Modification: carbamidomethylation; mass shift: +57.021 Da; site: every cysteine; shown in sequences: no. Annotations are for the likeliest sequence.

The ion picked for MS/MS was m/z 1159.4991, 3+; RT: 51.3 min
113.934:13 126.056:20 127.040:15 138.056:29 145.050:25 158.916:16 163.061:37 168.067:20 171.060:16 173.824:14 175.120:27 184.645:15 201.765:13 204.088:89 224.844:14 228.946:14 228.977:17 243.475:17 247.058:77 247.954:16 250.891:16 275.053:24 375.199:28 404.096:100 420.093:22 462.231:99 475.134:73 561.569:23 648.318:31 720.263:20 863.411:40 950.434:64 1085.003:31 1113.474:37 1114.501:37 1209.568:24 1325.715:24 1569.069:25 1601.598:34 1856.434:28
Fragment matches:
m/z 175.12: y1+ +R
m/z 375.20: y3+ +AE
m/z 462.23: y4+ +S
m/z 648.32: y5+ +W
m/z 863.41: y7+ +TN
m/z 950.43: y8+ +S
m/z 1113.47: y9+ +Y
What it could be: {"CMEALGMESGEIHSDQ[+0.9840]ITASSQYSTNWSAER": "very low, 30%", "CMEALGMESGEIHSDQITASSQ[+0.9840]YSTNWSAER": "very low, 25%", "CMEALGMESGEIHSDQITASSQYSTNWSAER with an M+1 precursor": "very low, 5%"}
Observed mass: 3475.475 Da

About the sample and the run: The analysed material came from Homo sapiens. Digestion enzyme: trypsin. Dissociation method: HCD.